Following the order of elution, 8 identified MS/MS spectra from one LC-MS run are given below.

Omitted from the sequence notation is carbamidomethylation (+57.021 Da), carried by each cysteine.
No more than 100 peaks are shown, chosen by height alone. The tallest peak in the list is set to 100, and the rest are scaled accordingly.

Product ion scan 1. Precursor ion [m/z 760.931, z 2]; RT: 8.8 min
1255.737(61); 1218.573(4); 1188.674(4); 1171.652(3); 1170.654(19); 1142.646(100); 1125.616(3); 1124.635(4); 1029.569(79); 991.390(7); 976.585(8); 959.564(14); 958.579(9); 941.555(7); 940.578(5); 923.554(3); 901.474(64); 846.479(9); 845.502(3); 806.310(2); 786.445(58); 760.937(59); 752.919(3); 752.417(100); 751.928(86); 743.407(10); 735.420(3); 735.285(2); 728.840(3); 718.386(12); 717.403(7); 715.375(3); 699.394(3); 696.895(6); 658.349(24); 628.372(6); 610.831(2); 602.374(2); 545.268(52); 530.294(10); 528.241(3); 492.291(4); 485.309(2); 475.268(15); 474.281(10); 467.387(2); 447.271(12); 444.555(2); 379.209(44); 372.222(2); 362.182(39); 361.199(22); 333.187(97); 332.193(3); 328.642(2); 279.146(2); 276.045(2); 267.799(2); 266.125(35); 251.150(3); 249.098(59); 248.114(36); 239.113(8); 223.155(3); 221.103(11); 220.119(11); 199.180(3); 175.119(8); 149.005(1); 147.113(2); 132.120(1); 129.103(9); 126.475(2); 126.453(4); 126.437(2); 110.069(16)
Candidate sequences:
#1 QHIIKDKIPDGTR (confidence 0.99)
Theoretical neutral mass: 1519.8471 Da; Matched intensity: 85%; Bond coverage: 10 of 12; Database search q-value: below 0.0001; Source protein: threonine--tRNA ligase (SMACR_03505, A0A8S8ZFC1); Observed mass: 1519.847 Da
Peak annotations: 110.069 (immonium H), 175.119 (y1), 223.155 (int HI-CO), 248.114 (b2-H2O), 249.098 (b2-NH3), 251.150 (int HI), 266.125 (b2), 333.187 (y3), 361.199 (b3-H2O), 362.182 (b3-NH3), 372.222 (int KDK), 379.209 (b3), 474.281 (b4-H2O), 475.268 (b4-NH3), 485.309 (int IKDK), 492.291 (b4), 528.241 (y5-NH3), 545.268 (y5), 602.374 (b5-H2O), 628.372 (y11²⁺), 658.349 (y6), 696.895 (y12²⁺), 717.403 (b6-H2O), 718.386 (b6-NH3), 735.420 (b6), 751.928 (precursor-H2O²⁺), 752.417 (precursor-NH3²⁺), 752.919 (precursor-NH3²⁺ M+1), 786.445 (y7), 845.502 (b7-H2O), 846.479 (b7-NH3), 901.474 (y8), 958.579 (b8-H2O), 959.564 (b8-NH3), 976.585 (b8), 1029.569 (y9), 1124.635 (y10-H2O), 1125.616 (y10-NH3), 1142.646 (y10), 1170.654 (b10-H2O), 1171.652 (b10-H2O M+1), 1188.674 (b10), 1255.737 (y11)
Likely interfering peptide: HTM(+15.99)ADYAANPTNAK (2+, m/z 760.84): 147.113 (y1), 239.113 (b2), 332.193 (y3), 530.294 (y5), 715.375 (y7), 806.310 (b7), 991.390 (b9)

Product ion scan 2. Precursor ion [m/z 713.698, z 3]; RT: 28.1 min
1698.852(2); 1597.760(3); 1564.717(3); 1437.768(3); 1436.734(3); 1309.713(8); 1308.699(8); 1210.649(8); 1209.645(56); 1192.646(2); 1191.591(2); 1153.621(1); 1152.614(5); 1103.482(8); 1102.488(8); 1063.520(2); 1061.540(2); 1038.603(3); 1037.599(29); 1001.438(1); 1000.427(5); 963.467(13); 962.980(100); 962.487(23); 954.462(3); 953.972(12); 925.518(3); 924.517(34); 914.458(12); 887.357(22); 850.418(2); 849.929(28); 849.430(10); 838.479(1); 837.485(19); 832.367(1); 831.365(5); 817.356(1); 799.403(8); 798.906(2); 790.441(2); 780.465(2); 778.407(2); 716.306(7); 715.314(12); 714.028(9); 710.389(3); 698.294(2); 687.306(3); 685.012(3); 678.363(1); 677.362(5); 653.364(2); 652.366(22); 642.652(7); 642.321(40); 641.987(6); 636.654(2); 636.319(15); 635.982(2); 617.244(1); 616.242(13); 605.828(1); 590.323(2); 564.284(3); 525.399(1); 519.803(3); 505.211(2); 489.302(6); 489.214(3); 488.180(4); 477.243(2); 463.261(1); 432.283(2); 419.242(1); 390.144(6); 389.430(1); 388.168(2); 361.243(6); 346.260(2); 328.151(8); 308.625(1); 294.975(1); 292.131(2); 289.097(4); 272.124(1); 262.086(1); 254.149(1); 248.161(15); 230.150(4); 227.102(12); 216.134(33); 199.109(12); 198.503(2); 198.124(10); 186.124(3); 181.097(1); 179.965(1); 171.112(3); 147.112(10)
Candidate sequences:
#1 SKPETCQVGDLSGKYGAITK (confidence 0.99)
Theoretical neutral mass: 2138.0678 Da; Matched intensity: 54%; Bond coverage: 16 of 19; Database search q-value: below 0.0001; Source protein: superoxide dismutase (SMACR_00396, A0A8S8ZVL3); Observed mass: 2138.072 Da
Peak annotations: 147.112 (y1), 186.124 (int GK), 198.124 (b2-H2O), 199.109 (b2-NH3), 216.134 (b2), 227.102 (int PE), 230.150 (y2-H2O), 248.161 (y2), 262.086 (int TC), 272.124 (int VGD), 289.097 (int CQ), 292.131 (int YGA), 328.151 (int PET), 361.243 (y3), 388.168 (int CQV), 390.144 (int TCQ), 419.242 (y8²⁺), 432.283 (y4), 488.180 (int PETC), 489.214 (int TCQV), 489.302 (y5), 616.242 (int PETCQ), 617.244 (int PETCQ M+1), 641.987 (y18³⁺), 652.366 (y6), 653.364 (y6 M+1), 710.389 (y14-NH3²⁺), 780.465 (y7), 798.906 (y15²⁺), 831.365 (b7), 832.367 (b7 M+1), 837.485 (y8), 849.430 (y16²⁺), 924.517 (y9), 925.518 (y9 M+1), 953.972 (y18-NH3²⁺), 962.487 (y18²⁺), 1037.599 (y10), 1038.603 (y10 M+1), 1102.488 (b10), 1152.614 (y11), 1153.621 (y11 M+1), 1209.645 (y12), 1210.649 (y12 M+1), 1308.699 (y13), 1309.713 (y13 M+1)

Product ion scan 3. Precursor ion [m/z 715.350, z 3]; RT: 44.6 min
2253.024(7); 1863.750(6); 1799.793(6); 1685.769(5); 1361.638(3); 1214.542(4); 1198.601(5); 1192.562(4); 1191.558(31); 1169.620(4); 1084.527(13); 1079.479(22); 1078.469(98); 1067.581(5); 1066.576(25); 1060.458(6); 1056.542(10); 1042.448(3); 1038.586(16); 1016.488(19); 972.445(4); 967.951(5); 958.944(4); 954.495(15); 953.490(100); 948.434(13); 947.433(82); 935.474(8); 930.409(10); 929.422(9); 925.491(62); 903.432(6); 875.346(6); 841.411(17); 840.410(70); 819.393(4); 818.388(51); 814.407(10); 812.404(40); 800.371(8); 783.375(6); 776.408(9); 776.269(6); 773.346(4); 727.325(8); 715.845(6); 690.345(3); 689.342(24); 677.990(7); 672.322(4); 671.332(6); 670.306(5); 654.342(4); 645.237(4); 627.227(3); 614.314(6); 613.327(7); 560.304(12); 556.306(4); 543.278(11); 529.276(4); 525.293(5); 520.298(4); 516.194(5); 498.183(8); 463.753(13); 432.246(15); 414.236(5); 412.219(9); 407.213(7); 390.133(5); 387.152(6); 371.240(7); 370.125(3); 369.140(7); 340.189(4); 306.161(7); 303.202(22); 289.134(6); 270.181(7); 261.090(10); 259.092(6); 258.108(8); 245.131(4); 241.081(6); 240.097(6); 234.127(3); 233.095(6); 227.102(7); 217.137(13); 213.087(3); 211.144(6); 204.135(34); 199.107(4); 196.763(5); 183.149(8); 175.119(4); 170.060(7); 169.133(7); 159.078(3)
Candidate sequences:
#1 IPEGKEEGIIMEEEQEVGK (confidence 0.99)
Theoretical neutral mass: 2143.0355 Da; Matched intensity: 75%; Bond coverage: 15 of 18; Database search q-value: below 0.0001; Source protein: Isoleucine--tRNA ligase, cytoplasmic (SMACR_07812, A0A8S8ZH26); Observed mass: 2143.028 Da
Peak annotations: 183.149 (a2), 199.107 (int PE-CO), 204.135 (y2), 211.144 (b2), 217.137 (int IM-CO), 227.102 (int PE), 233.095 (int ME-CO), 240.097 (int EQ-H2O), 241.081 (int EE-H2O), 245.131 (int IM), 258.108 (int EQ), 259.092 (int EE), 261.090 (int ME), 303.202 (y3), 340.189 (b3), 369.140 (int EEQ-H2O), 387.152 (int EEQ), 390.133 (int MEE), 412.219 (int PEGK), 414.236 (y4-H2O), 432.246 (y4), 516.194 (int EEEQ), 525.293 (b5), 543.278 (y5-NH3), 560.304 (y5), 654.342 (b6), 670.306 (int PEGKEE), 671.332 (y6-H2O), 672.322 (y6-NH3), 689.342 (y6), 690.345 (y6 M+1), 783.375 (b7), 800.371 (y7-H2O), 818.388 (y7), 819.393 (y7 M+1), 840.410 (b8), 841.411 (b8 M+1), 925.491 (a9), 929.422 (y8-H2O), 930.409 (y8-NH3), 935.474 (b9-H2O), 947.433 (y8), 948.434 (y8 M+1), 953.490 (b9), 954.495 (b9 M+1), 958.944 (y17-NH3²⁺), 1038.586 (a10), 1060.458 (y9-H2O), 1066.576 (b10), 1067.581 (b10 M+1), 1078.469 (y9), 1079.479 (y9 M+1), 1191.558 (y10), 1192.562 (y10 M+1), 1361.638 (y12)

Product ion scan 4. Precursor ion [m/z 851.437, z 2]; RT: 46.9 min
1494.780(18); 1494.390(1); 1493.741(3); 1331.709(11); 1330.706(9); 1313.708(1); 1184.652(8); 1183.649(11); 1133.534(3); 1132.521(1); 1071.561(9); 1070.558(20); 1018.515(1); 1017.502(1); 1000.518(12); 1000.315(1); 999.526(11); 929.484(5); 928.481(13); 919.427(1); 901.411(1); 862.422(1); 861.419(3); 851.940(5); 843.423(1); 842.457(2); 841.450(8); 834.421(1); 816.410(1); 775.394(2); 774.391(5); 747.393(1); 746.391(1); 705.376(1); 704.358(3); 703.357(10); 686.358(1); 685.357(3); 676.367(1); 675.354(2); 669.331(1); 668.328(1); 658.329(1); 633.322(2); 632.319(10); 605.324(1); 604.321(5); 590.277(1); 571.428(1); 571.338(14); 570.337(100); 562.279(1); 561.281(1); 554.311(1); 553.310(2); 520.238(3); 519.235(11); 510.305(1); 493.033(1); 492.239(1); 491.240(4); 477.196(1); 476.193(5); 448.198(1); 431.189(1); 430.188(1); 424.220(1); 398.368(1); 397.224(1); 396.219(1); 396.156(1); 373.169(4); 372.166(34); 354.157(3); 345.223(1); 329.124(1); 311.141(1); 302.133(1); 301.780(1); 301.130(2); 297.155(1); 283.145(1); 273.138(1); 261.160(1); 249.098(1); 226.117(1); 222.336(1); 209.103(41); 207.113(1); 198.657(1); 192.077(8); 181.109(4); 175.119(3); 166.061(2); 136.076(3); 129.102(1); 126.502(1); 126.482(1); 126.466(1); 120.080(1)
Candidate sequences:
#1 AHYFLAASGVDPGAAVR (confidence 0.99)
Theoretical neutral mass: 1700.8635 Da; Matched intensity: 83%; Bond coverage: 11 of 16; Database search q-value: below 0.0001; Source protein: Nucleoporin-interacting protein NIC96 (SMACR_02409, A0A8S8ZKL7); Observed mass: 1700.859 Da
Peak annotations: 120.080 (immonium F), 136.076 (immonium Y), 175.119 (y1), 181.109 (a2), 209.103 (b2), 226.117 (int PGA), 261.160 (int FL), 283.145 (int YF-CO), 297.155 (int PGAA), 301.130 (int HY), 302.133 (int HY M+1), 311.141 (int YF), 345.223 (y3), 354.157 (b3-H2O), 372.166 (b3), 373.169 (b3 M+1), 424.220 (int YFL), 448.198 (int HYF), 491.240 (a4), 492.239 (a4 M+1), 519.235 (b4), 520.238 (b4 M+1), 553.310 (y6-NH3), 554.311 (y6-NH3 M+1), 561.281 (int HYFL), 570.337 (y6), 571.338 (y6 M+1), 604.321 (a5), 605.324 (a5 M+1), 632.319 (b5), 633.322 (b5 M+1), 668.328 (y7-NH3), 669.331 (y7-NH3 M+1), 685.357 (y7), 686.358 (y7 M+1), 703.357 (b6), 704.358 (b6 M+1), 774.391 (b7), 775.394 (b7 M+1), 841.450 (y9), 842.457 (y9 M+1), 843.423 (b8-H2O), 861.419 (b8), 862.422 (b8 M+1), 928.481 (y10), 929.484 (y10 M+1), 999.526 (y11), 1017.502 (b10), 1070.558 (y12), 1071.561 (y12 M+1), 1183.649 (y13), 1184.652 (y13 M+1), 1330.706 (y14), 1331.709 (y14 M+1)

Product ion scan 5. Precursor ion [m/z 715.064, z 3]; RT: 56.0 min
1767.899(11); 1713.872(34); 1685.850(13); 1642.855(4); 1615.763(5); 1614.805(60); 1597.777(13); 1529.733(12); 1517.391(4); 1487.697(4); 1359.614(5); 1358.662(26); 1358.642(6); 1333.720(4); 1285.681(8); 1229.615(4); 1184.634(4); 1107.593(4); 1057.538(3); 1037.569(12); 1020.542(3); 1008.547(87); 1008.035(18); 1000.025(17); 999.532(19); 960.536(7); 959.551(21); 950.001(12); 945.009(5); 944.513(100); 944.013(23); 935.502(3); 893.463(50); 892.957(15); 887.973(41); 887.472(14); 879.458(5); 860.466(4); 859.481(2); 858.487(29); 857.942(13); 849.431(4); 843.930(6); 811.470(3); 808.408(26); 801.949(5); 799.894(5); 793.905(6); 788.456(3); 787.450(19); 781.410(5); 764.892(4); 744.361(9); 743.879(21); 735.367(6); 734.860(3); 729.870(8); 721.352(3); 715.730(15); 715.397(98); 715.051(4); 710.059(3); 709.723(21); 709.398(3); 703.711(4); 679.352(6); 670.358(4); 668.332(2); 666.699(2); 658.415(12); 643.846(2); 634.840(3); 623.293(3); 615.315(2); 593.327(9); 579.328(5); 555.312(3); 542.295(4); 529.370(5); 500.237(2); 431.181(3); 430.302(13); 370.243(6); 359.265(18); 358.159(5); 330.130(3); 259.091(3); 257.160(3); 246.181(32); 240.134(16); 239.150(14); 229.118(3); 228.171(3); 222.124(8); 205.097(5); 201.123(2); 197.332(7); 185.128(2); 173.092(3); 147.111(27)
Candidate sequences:
#1 KQLGDRLPEFTAEEVALVK (confidence 0.99)
Theoretical neutral mass: 2142.1685 Da; Matched intensity: 40%; Bond coverage: 15 of 18; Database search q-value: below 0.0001; Source protein: beta-glucosidase (SMACR_02293, A0A8S8ZHS7); Observed mass: 2142.170 Da
Peak annotations: 147.111 (y1), 173.092 (int TA), 185.128 (int AL), 201.123 (int EV-CO), 228.171 (y2-H2O), 229.118 (int EV), 239.150 (b2-H2O), 240.134 (b2-NH3), 246.181 (y2), 257.160 (b2), 259.091 (int EE), 330.130 (int AEE), 358.159 (int EEV), 359.265 (y3), 370.243 (b3), 430.302 (y4), 529.370 (y5), 542.295 (b5), 634.840 (b11-NH3²⁺), 658.415 (y6), 670.358 (b12-NH3²⁺), 709.398 (precursor-NH3³⁺), 734.860 (b13-NH3²⁺), 787.450 (y7), 788.456 (y7 M+1), 811.470 (b7), 858.487 (y8), 887.472 (y16²⁺), 892.957 (b16²⁺), 935.502 (y17-NH3²⁺), 944.013 (y17²⁺), 959.551 (y9), 999.532 (y18-NH3²⁺), 1008.035 (y18²⁺), 1020.542 (b9-NH3), 1037.569 (b9), 1184.634 (b10), 1285.681 (b11), 1597.777 (b14-NH3), 1614.805 (b14), 1713.872 (b15), 1767.899 (b16-NH3)

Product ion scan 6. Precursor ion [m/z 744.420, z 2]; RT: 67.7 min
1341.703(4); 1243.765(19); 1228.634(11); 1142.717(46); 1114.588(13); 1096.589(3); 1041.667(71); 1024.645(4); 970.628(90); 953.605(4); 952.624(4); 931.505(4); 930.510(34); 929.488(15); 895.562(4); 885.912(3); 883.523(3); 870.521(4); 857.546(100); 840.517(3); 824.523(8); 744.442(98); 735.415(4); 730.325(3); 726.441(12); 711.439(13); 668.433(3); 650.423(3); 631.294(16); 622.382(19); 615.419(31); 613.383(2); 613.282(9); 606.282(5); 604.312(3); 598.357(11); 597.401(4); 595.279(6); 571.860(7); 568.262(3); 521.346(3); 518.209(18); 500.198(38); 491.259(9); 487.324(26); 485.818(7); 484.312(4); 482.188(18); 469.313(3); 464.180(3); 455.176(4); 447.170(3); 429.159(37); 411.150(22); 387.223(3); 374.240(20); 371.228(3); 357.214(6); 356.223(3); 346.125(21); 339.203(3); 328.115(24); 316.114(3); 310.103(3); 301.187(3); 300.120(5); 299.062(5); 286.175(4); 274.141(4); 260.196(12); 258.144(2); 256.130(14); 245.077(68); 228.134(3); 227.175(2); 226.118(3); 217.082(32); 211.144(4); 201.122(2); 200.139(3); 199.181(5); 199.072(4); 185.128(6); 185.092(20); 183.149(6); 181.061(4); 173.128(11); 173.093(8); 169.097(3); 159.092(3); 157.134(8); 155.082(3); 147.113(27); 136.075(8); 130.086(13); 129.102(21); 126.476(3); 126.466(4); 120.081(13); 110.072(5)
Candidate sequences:
#1 DETTALLEKLNLK (confidence 0.99)
Theoretical neutral mass: 1486.8243 Da; Matched intensity: 68%; Bond coverage: 10 of 12; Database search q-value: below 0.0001; Source protein: Elongation factor 2 (SMACR_00852, A0A8S9A7J5); Observed mass: 1486.825 Da
Peak annotations: 129.102 (y1-H2O), 130.086 (y1-NH3), 147.113 (y1), 155.082 (int TA-H2O), 157.134 (int AL-CO), 173.093 (int TA), 185.128 (int AL), 199.181 (int LL-CO), 200.139 (int LN-CO), 217.082 (a2), 227.175 (int LL), 228.134 (int LN), 245.077 (b2), 256.130 (int TTA-H2O), 258.144 (int EK), 260.196 (y2), 274.141 (int TTA), 286.175 (int TAL), 328.115 (b3-H2O), 346.125 (b3), 357.214 (y3-NH3), 371.228 (int LEK), 374.240 (y3), 387.223 (int TTAL), 429.159 (b4-H2O), 447.170 (b4), 469.313 (y4-H2O), 484.312 (int LLEK), 485.818 (y8²⁺), 487.324 (y4), 500.198 (b5-H2O), 518.209 (b5), 571.860 (y10²⁺), 613.282 (b6-H2O), 613.383 (y11-H2O²⁺), 615.419 (y5), 622.382 (y11²⁺), 631.294 (b6), 735.415 (precursor-H2O²⁺), 840.517 (y7-NH3), 857.546 (y7), 952.624 (y8-H2O), 953.605 (y8-NH3), 970.628 (y8), 1024.645 (y9-NH3), 1041.667 (y9), 1096.589 (b10-H2O), 1114.588 (b10), 1142.717 (y10), 1228.634 (b11), 1243.765 (y11)

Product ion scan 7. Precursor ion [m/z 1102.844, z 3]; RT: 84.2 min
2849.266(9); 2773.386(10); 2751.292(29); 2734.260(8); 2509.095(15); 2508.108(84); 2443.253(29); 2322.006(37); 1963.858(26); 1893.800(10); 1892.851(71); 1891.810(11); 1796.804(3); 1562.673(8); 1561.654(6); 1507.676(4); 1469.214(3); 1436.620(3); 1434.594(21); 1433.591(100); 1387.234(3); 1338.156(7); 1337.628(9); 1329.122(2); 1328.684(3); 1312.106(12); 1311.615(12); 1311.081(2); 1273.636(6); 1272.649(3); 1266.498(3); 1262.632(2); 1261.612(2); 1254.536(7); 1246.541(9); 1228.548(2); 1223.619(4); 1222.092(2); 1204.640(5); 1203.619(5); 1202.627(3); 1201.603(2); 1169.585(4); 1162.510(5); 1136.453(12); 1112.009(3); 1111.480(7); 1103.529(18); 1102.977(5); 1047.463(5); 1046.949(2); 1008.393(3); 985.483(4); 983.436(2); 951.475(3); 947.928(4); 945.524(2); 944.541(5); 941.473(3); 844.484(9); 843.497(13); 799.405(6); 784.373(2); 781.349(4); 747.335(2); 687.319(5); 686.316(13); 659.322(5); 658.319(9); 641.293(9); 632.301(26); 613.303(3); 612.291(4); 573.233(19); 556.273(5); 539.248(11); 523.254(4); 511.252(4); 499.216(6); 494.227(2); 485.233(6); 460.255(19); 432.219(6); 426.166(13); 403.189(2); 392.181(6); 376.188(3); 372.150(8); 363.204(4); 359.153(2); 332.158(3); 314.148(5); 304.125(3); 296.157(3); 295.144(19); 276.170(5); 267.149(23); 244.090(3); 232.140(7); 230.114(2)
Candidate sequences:
#1 FFYDLIWTQEAPSFKPAEQCTDAEAEGR (confidence 0.99)
Theoretical neutral mass: 3305.4975 Da; Matched intensity: 63%; Bond coverage: 17 of 27; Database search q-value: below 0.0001; Source protein: AB hydrolase-1 domain-containing protein (SMACR_00027, A0A8S8ZHJ3); Observed mass: 3305.510 Da
Peak annotations: 230.114 (int TQ), 232.140 (y2), 267.149 (a2), 276.170 (int FK), 295.144 (b2), 314.148 (int PSF-H2O), 332.158 (int PSF), 359.153 (int TQE), 363.204 (int SFK), 392.181 (int YDL), 426.166 (int FYD), 432.219 (y4), 460.255 (int PSFK), 539.248 (int FYDL), 573.233 (b4), 632.301 (y6), 658.319 (a5), 659.322 (a5 M+1), 686.316 (b5), 687.319 (b5 M+1), 747.335 (y7), 781.349 (y14²⁺), 799.405 (b6), 985.483 (b7), 1008.393 (y9), 1046.949 (y19²⁺), 1136.453 (y10), 1254.536 (y22²⁺), 1311.081 (y23²⁺), 1329.122 (b22-H2O²⁺), 1433.591 (y13), 1434.594 (y13 M+1), 1892.851 (y17), 1963.858 (y18), 2322.006 (y21), 2508.108 (y22), 2509.095 (y22 M+1), 2734.260 (y24), 2849.266 (y25)

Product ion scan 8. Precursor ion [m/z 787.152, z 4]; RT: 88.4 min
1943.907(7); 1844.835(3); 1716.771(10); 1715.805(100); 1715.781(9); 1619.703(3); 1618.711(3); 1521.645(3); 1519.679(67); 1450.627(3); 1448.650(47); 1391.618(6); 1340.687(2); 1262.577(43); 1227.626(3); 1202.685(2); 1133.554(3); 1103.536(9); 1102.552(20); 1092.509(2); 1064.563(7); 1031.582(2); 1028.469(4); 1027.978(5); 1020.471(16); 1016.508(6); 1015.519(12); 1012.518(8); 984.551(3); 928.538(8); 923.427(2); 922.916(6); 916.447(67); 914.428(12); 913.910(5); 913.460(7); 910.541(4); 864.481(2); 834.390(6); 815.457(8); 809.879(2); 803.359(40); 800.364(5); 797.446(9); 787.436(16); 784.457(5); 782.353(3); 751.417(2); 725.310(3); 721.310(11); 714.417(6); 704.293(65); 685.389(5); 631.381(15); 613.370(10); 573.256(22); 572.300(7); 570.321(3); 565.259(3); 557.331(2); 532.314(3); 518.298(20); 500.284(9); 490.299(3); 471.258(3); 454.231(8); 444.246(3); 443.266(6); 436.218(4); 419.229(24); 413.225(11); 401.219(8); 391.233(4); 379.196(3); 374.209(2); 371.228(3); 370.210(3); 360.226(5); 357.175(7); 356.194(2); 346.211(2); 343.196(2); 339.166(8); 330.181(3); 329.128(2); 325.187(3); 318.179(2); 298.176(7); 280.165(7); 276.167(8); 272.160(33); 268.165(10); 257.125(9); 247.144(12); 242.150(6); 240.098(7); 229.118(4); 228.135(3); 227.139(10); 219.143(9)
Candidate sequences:
#1 TAVFVLTTLQQVEPVAGECSVLVMCHTR (confidence 0.99)
Theoretical neutral mass: 3144.5770 Da; Matched intensity: 75%; Bond coverage: 20 of 27; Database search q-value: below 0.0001; Source protein: ATP-dependent RNA helicase SUB2 (SMACR_05233, A0A8S8ZT97); Observed mass: 3144.579 Da
Peak annotations: 228.135 (int QV), 229.118 (int VE), 242.150 (int LQ), 247.144 (int VF), 257.125 (int QQ), 268.165 (int PVA), 272.160 (b3), 276.167 (y2), 318.179 (int AVF), 325.187 (int PVAG), 339.166 (int QVE-H2O), 343.196 (int TLQ), 346.211 (int VFV), 356.194 (int QQV), 357.175 (int QVE), 360.226 (int FVL), 370.210 (int LQQ), 391.233 (a4), 401.219 (b4-H2O), 413.225 (y3), 419.229 (b4), 443.266 (int VLVM), 444.246 (int TTLQ), 454.231 (int QVEP), 471.258 (int TLQQ), 490.299 (a5), 500.284 (b5-H2O), 518.298 (b5), 573.256 (y4), 613.370 (b6-H2O), 631.381 (b6), 704.293 (y5), 714.417 (b7-H2O), 803.359 (y6), 809.879 (y14²⁺), 815.457 (b8-H2O), 913.910 (y16-H2O²⁺), 916.447 (y7), 922.916 (y16²⁺), 928.538 (b9-H2O), 1015.519 (y8), 1027.978 (y18-NH3²⁺), 1102.552 (y9), 1202.685 (b11), 1262.577 (y10), 1391.618 (y11), 1448.650 (y12), 1519.679 (y13), 1715.805 (y15), 1844.835 (y16), 1943.907 (y17)
Likely interfering peptide: LPQNGQLIAEYIWIDSEGGTR (3+, m/z 787.40): 721.310 (y7), 834.390 (y8), 1020.471 (y9), 1133.554 (y10)

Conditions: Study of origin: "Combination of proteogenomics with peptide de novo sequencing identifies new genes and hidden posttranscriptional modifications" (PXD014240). Species of origin: Sordaria macrospora. Sample details: strain: R19027 (wild type); genotype: wild type; genome: PRJNA391581; material: mycelium; time: 7 days; medium: BMM liquid medium; method: trypsin digestion, pH 8. enzyme=trypsin.